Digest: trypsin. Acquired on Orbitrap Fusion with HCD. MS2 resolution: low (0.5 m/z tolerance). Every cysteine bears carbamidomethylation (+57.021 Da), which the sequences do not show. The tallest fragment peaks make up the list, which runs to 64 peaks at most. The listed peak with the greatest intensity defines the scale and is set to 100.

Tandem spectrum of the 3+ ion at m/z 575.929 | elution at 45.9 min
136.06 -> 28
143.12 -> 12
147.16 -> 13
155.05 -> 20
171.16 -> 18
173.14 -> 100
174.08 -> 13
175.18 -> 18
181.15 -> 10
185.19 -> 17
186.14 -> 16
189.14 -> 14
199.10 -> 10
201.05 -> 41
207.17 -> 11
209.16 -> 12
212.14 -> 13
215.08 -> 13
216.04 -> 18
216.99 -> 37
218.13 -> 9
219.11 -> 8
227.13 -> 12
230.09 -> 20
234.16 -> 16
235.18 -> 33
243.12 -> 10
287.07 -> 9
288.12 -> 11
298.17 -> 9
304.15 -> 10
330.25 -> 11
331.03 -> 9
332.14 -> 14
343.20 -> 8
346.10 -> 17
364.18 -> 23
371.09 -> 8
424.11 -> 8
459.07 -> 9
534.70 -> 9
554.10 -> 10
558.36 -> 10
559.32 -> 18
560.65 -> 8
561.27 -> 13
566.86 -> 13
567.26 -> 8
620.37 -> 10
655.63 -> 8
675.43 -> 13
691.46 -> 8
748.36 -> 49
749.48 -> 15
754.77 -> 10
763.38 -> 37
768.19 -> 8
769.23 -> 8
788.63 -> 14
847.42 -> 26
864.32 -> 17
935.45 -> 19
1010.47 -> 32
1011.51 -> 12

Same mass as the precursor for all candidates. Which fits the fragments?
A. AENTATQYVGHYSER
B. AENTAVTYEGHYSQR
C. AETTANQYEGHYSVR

A, peptide AENTATQYVGHYSER.

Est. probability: 0.99
Labelled peaks:
- immonium Y, 136.06
- a2, 173.14
- y1, 175.18
- b2, 201.05
- a3 or y2-17, 287.07
- y2, 304.15
- y10^2, 620.37
- y5, 691.46
- y6, 748.36
- y6 13C, 749.48
- y13^2, 763.38
- y7, 847.42
- y8, 1010.47
- y8 13C, 1011.51